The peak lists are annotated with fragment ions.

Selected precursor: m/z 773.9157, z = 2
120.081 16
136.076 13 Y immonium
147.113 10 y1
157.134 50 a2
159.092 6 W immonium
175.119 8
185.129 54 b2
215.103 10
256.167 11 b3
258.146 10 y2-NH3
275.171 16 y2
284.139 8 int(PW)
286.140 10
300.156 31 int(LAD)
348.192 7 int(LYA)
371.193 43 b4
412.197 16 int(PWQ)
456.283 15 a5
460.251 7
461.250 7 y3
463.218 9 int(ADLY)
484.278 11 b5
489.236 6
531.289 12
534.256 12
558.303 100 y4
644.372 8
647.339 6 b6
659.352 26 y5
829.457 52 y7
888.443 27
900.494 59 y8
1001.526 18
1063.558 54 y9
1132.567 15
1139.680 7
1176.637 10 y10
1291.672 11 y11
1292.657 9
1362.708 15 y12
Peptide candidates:
* ALADLYAGLTPWQK (secure)
Modified residues: none
Calculated monoisotopic mass: 1545.8191 Da
Mass error: -1.5 ppm
Backbone bonds with an ion: 11 of 13
Neutral mass: 1545.817 Da
Residues whose order the peaks leave open: A1-L2, G8-L9

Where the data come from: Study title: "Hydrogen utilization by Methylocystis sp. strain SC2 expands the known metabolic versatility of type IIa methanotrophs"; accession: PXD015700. The sample is from Methylocystis hydrogenophila. Sample details: strain: SC2; material: cells. Enzyme: trypsin. The measurements were made on Q Exactive.